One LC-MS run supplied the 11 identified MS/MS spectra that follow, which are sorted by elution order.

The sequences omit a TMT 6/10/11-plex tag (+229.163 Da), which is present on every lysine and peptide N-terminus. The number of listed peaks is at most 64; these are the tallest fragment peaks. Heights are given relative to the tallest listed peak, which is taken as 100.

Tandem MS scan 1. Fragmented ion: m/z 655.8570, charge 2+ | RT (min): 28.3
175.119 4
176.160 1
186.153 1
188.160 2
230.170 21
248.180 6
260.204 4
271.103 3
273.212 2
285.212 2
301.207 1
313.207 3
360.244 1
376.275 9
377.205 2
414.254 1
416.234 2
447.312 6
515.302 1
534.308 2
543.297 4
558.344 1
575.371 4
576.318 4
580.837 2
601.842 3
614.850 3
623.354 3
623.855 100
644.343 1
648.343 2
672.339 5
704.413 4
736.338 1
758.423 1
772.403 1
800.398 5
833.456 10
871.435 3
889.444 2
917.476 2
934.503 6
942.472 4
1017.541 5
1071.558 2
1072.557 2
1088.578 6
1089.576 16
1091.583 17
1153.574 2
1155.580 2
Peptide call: M(+15.99)TEEQAK (prob. 90%)
Calculated mass: 1309.6953 Da; Protein match: Disks large 1 tumor suppressor protein (dlg1, P31007); Protein positions: 911-917; Order not shown by the fragments: none
Labelled peaks:
230.170 intact tag
376.275 y1
377.205 b1
414.254 b2-CH4SO
447.312 y2
543.297 b3-CH4SO
558.344 y3-NH3
575.371 y3
623.855 p-CH4SO 2+
672.339 b4-CH4SO
704.413 y4
736.338 b4
800.398 b5-CH4SO
833.456 y5
871.435 b6-CH4SO
917.476 y6-NH3
934.503 y6

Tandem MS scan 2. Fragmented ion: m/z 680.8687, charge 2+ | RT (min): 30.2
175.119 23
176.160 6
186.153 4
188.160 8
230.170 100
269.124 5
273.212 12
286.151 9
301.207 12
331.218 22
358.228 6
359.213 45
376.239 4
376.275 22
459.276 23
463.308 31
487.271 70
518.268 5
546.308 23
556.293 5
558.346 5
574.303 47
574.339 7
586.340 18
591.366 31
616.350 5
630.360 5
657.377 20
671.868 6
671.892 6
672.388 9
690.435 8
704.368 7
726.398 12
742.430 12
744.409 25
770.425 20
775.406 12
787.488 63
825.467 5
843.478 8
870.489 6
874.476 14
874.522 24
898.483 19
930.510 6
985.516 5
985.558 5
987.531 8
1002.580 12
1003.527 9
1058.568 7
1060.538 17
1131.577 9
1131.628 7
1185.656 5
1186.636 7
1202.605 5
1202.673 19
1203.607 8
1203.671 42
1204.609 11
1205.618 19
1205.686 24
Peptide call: AGEVASVSGAQR (prob. 90%)
Calculated mass: 1359.7309 Da; Order not shown by the fragments: none
Labelled peaks:
175.119 y1
230.170 intact tag
273.212 a1
286.151 y2-NH3
301.207 b1
358.228 b2
459.276 a3
487.271 b3
518.268 y5
558.346 a4
586.340 b4
657.377 b5
671.868 p-H2O 2+
704.368 y7
726.398 b6-H2O
744.409 b6
775.406 y8
825.467 b7-H2O
843.478 b7
874.476 y9
930.510 b8
987.531 b9
1058.568 b10
1060.538 y11
1186.636 b11

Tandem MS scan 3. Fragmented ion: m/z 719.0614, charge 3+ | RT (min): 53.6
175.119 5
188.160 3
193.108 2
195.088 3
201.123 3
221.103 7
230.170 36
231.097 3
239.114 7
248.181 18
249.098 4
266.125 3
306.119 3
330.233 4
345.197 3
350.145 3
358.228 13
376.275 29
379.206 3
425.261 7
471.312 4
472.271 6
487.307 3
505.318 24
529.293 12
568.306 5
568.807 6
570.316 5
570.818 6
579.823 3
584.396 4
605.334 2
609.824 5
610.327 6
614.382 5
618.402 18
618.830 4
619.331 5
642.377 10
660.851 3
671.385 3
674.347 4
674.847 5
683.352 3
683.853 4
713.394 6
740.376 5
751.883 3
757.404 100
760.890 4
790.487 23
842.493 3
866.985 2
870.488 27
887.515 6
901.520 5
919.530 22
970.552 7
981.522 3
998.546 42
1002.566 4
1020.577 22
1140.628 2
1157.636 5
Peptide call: QNGLDIQHTEATLEK (prob. 99%)
Calculated mass: 2154.1686 Da; Protein match: Uncharacterized protein, isoform A (Dmel\CG6908, Q9VGJ6); Protein positions: 187-201; Order not shown by the fragments: A11-T12
Labelled peaks:
221.103 int HT-H2O
230.170 intact tag
231.097 int TE
239.114 int HT
266.125 int QH
330.233 a1
358.228 b1
376.275 y1
379.206 int IQH
472.271 b2
487.307 y2-H2O
505.318 y2
529.293 b3
568.306 b8 2+
568.807 b8 2+ 13C
570.316 y8-H2O 2+
570.818 y8-H2O 2+ 13C
609.824 b9-H2O 2+
610.327 b9-H2O 2+ 13C
614.382 a4
618.402 y3
618.830 b9 2+
619.331 b9 2+ 13C
642.377 b4
674.347 b10-H2O 2+
674.847 b10-H2O 2+ 13C
683.352 b10 2+
683.853 b10 2+ 13C
713.394 p-NH3 3+
740.376 b5-NH3
757.404 b5
790.487 y5
842.493 a6
870.488 b6
901.520 y6-H2O
919.530 y6
970.552 a7
981.522 b7-NH3
998.546 b7
1002.566 y7-H2O
1020.577 y7
1157.636 y8

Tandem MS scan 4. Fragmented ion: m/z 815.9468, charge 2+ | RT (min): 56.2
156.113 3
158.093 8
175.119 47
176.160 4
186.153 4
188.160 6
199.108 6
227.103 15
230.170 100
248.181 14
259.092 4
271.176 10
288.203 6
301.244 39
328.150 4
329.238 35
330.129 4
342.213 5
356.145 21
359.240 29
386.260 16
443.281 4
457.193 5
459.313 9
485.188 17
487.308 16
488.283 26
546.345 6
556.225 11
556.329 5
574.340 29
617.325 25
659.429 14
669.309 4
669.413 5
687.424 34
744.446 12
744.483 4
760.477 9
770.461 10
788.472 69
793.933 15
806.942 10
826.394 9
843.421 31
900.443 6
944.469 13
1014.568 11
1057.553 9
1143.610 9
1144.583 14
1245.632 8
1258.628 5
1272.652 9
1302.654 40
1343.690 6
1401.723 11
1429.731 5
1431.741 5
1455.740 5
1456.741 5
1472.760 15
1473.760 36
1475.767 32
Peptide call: VGTSLTPEEEALR (prob. 99%)
Calculated mass: 1629.8777 Da; Order not shown by the fragments: P7-E8
Labelled peaks:
158.093 y1-NH3
175.119 y1
199.108 int TP
227.103 int PE
230.170 intact tag
259.092 int EE
271.176 y2-NH3
288.203 y2
301.244 a1
328.150 int TPE
329.238 b1
330.129 int EEA
342.213 y3-NH3
356.145 int PEE
359.240 y3
386.260 b2
457.193 int TPEE
459.313 a3
485.188 int PEEE
487.308 b3
488.283 y4
546.345 a4
556.225 int PEEEA
556.329 b4-H2O
574.340 b4
617.325 y5
659.429 a5
669.309 int PEEEAL
669.413 b5-H2O
687.424 b5
760.477 a6
770.461 b6-H2O
788.472 b6
806.942 p-H2O 2+
826.394 y7-NH3
843.421 y7
944.469 y8
1014.568 b8
1057.553 y9
1143.610 b9
1144.583 y10
1245.632 y11
1272.652 b10
1302.654 y12
1343.690 b11

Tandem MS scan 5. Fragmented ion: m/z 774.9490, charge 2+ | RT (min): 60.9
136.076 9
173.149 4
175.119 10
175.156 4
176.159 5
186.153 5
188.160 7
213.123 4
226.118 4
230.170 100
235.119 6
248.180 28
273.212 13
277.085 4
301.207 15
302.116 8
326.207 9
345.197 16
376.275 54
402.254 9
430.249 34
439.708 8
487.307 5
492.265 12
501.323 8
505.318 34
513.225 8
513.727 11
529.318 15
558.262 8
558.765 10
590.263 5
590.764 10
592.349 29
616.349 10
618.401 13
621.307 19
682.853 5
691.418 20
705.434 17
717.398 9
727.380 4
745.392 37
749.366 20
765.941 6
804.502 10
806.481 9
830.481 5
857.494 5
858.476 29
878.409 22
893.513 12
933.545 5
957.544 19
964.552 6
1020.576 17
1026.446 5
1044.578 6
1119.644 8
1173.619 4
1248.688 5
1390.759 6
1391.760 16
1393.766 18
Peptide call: AEVSEIVSEK (prob. 99%)
Calculated mass: 1547.8812 Da; Protein match: Stretchin-Mlck, isoform U (Strn-Mlck, A0A0B4KG35); Order not shown by the fragments: none
Labelled peaks:
230.170 intact tag
273.212 a1
301.207 b1
376.275 y1
402.254 a2
430.249 b2
487.307 y2-H2O
501.323 a3
505.318 y2
529.318 b3
592.349 y3
616.349 b4
691.418 y4
717.398 a5
727.380 b5-H2O
745.392 b5
765.941 p-H2O 2+
804.502 y5
830.481 a6
858.476 b6
933.545 y6
957.544 b7
1020.576 y7
1044.578 b8
1119.644 y8
1173.619 b9
1248.688 y9

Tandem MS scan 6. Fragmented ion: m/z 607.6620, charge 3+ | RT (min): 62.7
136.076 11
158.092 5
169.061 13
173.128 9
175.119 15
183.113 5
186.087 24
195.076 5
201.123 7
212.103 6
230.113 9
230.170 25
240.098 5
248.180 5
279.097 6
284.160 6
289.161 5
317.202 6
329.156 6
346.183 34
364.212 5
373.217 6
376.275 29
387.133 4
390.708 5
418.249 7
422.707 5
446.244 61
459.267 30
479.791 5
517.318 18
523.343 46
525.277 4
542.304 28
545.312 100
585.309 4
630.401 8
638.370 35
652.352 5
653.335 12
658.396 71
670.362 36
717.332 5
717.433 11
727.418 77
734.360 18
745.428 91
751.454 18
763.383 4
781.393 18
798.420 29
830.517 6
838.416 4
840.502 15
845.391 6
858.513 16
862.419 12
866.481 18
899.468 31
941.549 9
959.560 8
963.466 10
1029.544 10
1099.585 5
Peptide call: SEVLSLTQQM(+15.99)IGNR (prob. 99%)
Calculated mass: 1819.9665 Da; Protein match: Succinate--CoA ligase [GDP-forming] subunit beta, mitochondrial (ScsbetaG, Q9V470); Protein positions: 96-109; Order not shown by the fragments: Q9-M10
Labelled peaks:
158.092 y1-NH3
173.128 int LS-CO
175.119 y1
183.113 int LS-H2O
201.123 int LS
212.103 int TQ-H2O
230.113 int TQ
230.170 intact tag
289.161 y2
317.202 b1
329.156 y3-NH3
346.183 y3
418.249 a2
446.244 b2
459.267 y4
517.318 a3
542.304 y5-CH4SO
545.312 b3
630.401 a4
658.396 b4
670.362 y6-CH4SO
717.332 y6-NH3
717.433 a5
727.418 b5-H2O
734.360 y6
745.428 b5
798.420 y7-CH4SO
830.517 a6
840.502 b6-H2O
845.391 y7-NH3
858.513 b6
862.419 y7
899.468 y8-CH4SO
941.549 b7-H2O
959.560 b7
963.466 y8
1099.585 y10-CH4SO

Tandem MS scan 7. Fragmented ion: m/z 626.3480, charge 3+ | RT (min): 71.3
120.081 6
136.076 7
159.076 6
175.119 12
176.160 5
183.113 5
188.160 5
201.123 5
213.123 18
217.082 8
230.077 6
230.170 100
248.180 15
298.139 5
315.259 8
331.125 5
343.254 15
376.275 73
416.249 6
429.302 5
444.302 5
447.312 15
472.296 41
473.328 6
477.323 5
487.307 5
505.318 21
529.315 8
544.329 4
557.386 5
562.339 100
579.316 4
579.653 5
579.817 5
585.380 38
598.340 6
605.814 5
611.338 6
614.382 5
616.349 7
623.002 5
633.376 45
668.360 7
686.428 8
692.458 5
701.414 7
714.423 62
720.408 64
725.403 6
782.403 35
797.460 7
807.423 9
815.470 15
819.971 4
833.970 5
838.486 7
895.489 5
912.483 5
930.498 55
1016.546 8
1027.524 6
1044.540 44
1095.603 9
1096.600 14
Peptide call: LELETDNLSAGEK (prob. 99%)
Calculated mass: 1876.0195 Da; Protein match: Rootletin, isoform D (Root, Q9VCD1); Protein positions: 775-787; Order not shown by the fragments: none
Labelled peaks:
159.076 int SA
183.113 int LS-H2O
201.123 int LS
217.082 int TD
230.077 int DN
230.170 intact tag
315.259 a1
331.125 int TDN
343.254 b1
376.275 y1
444.302 a2
472.296 b2
487.307 y2-H2O
505.318 y2
544.329 y3-H2O
557.386 a3
562.339 y3
585.380 b3
616.349 y4-NH3
633.376 y4
686.428 a4
714.423 b4
720.408 y5
797.460 b5-H2O
815.470 b5
912.483 b6-H2O
930.498 b6
1016.546 a7
1044.540 b7

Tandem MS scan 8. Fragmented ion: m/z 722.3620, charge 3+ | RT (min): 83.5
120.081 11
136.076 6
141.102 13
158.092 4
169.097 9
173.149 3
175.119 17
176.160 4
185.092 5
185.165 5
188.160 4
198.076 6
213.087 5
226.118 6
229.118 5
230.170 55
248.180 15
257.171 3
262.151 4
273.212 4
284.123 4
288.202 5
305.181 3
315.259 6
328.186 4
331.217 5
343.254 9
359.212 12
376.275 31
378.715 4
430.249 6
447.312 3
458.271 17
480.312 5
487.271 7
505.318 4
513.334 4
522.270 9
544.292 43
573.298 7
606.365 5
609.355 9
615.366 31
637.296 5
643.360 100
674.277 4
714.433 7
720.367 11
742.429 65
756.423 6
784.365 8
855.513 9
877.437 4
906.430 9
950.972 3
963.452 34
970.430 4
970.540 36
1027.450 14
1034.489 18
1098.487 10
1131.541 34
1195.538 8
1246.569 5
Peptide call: EAGGVVIDPAGGEFDIM(+15.99)SR (prob. 99%)
Calculated mass: 2164.0673 Da; Protein match: Inositol-1-monophosphatase (Dmel\CG9391, Q7KTW5); Protein positions: 232-250; Order not shown by the fragments: G12-E13, I16-M17
Labelled peaks:
120.081 F immonium
141.102 int PA-CO
158.092 y1-NH3
169.097 int PA
175.119 y1
185.092 int DP-CO
213.087 int DP
226.118 int PAG
229.118 int ID
230.170 intact tag
262.151 y2
284.123 int DPA
328.186 int VID
331.217 a1
359.212 b1
430.249 b2
458.271 y4-CH4SO
487.271 b3
522.270 y4
544.292 b4
573.298 y5-CH4SO
615.366 a5
637.296 y5
643.360 b5
714.433 a6
720.367 y6-CH4SO
742.429 b6
784.365 y6
855.513 b7
906.430 y8-CH4SO
963.452 y9-CH4SO
970.430 y8
970.540 b8
1027.450 y9
1034.489 y10-CH4SO
1098.487 y10
1131.541 y11-CH4SO
1195.538 y11
1246.569 y12-CH4SO

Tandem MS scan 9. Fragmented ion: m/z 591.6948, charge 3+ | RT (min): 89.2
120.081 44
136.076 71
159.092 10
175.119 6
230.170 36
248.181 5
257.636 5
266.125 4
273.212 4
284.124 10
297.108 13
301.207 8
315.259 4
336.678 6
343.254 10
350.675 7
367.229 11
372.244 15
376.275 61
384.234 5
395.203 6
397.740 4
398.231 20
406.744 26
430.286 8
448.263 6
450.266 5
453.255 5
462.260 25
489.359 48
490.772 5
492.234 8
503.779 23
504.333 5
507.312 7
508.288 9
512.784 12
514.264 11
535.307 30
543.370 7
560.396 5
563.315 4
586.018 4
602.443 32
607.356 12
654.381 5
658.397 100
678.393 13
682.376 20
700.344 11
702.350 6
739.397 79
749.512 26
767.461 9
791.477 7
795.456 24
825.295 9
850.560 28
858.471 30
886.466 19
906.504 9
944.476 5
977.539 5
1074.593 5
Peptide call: ISLDHQTFLIK (prob. 99%)
Calculated mass: 1772.0602 Da; Protein match: Apolipophorins (apolpp, Q9V496); Protein positions: 1160-1170; Order not shown by the fragments: none
Labelled peaks:
120.081 F immonium
230.170 intact tag
266.125 int HQ
315.259 a1
343.254 b1
376.275 y1
398.231 b5 2+
430.286 b2
453.255 b6-H2O 2+
462.260 b6 2+
489.359 y2
503.779 b7-H2O 2+
512.784 b7 2+
543.370 b3
586.018 p-NH3 3+
602.443 y3
658.397 b4
749.512 y4
767.461 a5
795.456 b5
850.560 y5

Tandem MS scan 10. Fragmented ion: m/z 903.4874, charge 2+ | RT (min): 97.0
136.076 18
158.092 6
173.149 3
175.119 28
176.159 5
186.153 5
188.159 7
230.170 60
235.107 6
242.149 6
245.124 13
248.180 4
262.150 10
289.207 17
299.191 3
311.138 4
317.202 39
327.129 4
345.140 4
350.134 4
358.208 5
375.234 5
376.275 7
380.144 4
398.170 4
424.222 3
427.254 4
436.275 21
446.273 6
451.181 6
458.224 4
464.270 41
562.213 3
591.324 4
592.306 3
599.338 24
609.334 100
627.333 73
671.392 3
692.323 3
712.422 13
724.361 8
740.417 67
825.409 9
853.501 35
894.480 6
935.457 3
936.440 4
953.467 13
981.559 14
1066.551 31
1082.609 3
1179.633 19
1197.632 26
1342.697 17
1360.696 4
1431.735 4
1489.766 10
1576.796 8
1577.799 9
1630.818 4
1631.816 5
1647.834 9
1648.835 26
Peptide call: SFYILQTDYAISR (prob. 99%)
Calculated mass: 1804.9562 Da; Order not shown by the fragments: none
Labelled peaks:
136.076 Y immonium
158.092 y1-NH3
175.119 y1
230.170 intact tag
235.107 int YA
242.149 int LQ
245.124 y2-NH3
262.150 y2
289.207 a1
311.138 int FY
317.202 b1
327.129 int QTD-H2O
345.140 int QTD
350.134 int DYA
358.208 y3-NH3
375.234 y3
380.144 int TDY
424.222 int FYI
436.275 a2
446.273 y4
451.181 int TDYA
458.224 int LQTD
464.270 b2
591.324 y5-H2O
592.306 y5-NH3
599.338 a3
609.334 y5
627.333 b3
712.422 a4
724.361 y6
740.417 b4
825.409 y7
853.501 b5
894.480 p-H2O 2+
935.457 y8-H2O
936.440 y8-NH3
953.467 y8
981.559 b6
1066.551 y9
1082.609 b7
1179.633 y10
1197.632 b8
1342.697 y11
1360.696 b9
1431.735 b10
1489.766 y12

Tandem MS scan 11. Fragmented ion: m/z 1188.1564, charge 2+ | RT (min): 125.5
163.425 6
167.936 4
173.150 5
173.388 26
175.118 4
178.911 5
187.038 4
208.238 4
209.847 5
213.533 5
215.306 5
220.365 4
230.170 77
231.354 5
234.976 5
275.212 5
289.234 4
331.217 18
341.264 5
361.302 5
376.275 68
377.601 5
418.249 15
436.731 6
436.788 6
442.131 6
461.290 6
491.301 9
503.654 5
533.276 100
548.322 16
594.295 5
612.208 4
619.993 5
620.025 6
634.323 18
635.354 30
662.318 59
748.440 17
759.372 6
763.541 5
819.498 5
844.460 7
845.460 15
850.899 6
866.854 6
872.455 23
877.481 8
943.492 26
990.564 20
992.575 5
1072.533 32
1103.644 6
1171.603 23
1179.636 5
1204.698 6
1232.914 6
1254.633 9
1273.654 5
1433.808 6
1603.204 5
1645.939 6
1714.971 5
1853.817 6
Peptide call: TSDEPLAEVTILELSGDK (prob. 99%)
Calculated mass: 2374.2885 Da; Protein match: Titin (sls, Q9I7U4); Protein positions: 13268-13285; Order not shown by the fragments: none
Labelled peaks:
230.170 intact tag
331.217 b1
376.275 y1
418.249 b2
491.301 y2
533.276 b3
548.322 y3
634.323 a4
635.354 y4
662.318 b4
748.440 y5
759.372 b5
844.460 a6
872.455 b6
877.481 y6
943.492 b7
990.564 y7
1072.533 b8
1103.644 y8
1171.603 b9
1179.636 p-NH3 2+
1204.698 y9
1254.633 b10-H2O

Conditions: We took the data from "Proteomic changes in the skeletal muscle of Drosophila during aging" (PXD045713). Sample origin: Drosophila melanogaster. The study asks how the skeletal muscle proteome of Drosophila changes with age, as part of work on the ubiquitin-conjugating enzyme UBE2D/eff in proteostasis. Thoraces from young (1-week) and old (8-week) male w1118 flies (5 biological replicates each) were TMT-labelled, pooled and fractionated, so every run holds all samples. The sample: run type: fraction series; strain: w1118; material: thorax (skeletal muscle), male; mixed conditions: age 1 week and 8 weeks; fraction: 7. The enzyme used for digestion was trypsin. The fragmentation method was HCD, and the measurements were made on Orbitrap Fusion.